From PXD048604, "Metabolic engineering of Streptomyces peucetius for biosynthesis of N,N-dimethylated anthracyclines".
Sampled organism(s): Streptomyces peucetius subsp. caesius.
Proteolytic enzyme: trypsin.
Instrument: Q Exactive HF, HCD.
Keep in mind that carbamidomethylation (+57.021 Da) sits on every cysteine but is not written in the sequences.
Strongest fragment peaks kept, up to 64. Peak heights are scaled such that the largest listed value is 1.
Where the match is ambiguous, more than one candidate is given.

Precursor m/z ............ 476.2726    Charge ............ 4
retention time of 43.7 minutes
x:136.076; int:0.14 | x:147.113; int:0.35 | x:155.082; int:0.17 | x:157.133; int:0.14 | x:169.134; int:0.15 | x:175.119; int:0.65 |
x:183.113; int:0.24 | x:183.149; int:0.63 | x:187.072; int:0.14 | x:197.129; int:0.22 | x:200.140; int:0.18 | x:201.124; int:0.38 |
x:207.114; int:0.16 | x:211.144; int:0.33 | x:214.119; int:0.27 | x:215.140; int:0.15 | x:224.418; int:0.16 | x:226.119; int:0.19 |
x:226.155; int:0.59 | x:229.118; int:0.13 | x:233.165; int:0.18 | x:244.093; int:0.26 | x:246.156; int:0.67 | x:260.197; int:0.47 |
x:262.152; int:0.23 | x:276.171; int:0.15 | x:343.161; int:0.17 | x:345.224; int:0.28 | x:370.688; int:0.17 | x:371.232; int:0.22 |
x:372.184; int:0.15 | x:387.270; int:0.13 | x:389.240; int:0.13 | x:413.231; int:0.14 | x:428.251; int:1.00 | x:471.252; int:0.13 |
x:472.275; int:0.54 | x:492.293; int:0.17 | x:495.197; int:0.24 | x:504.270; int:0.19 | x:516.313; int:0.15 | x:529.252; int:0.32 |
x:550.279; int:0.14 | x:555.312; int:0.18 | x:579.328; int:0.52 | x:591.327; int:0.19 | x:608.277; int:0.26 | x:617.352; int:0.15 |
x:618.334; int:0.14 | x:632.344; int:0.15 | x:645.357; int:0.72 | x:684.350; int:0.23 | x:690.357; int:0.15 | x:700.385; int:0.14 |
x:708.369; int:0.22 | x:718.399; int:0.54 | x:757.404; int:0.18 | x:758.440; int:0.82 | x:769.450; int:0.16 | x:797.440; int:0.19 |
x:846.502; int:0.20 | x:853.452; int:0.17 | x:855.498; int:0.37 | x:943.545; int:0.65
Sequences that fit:
1. IFKDAGVEVPKTIDELK: 99%
PTMs: none | Error: +5.4 ppm | Bonds covered: 9 of 16 | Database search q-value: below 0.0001
Fragment ions: 147.113 [y1] | 260.197 [y2] | 389.240 [y3] | 504.270 [y4] | 617.352 [y5] | 718.399 [y6] | 846.502 [y7] | 943.545 [y8] | 472.275 [y8(2+)] | 632.344 [b6] | 371.232 [y3-18] | 700.385 [y6-18] | 471.252 [b9-18(2+)] | 233.165 [a2] | 244.093 [int. DAG] | 343.161 [int. DAGV] | 555.312 [int. PKTID]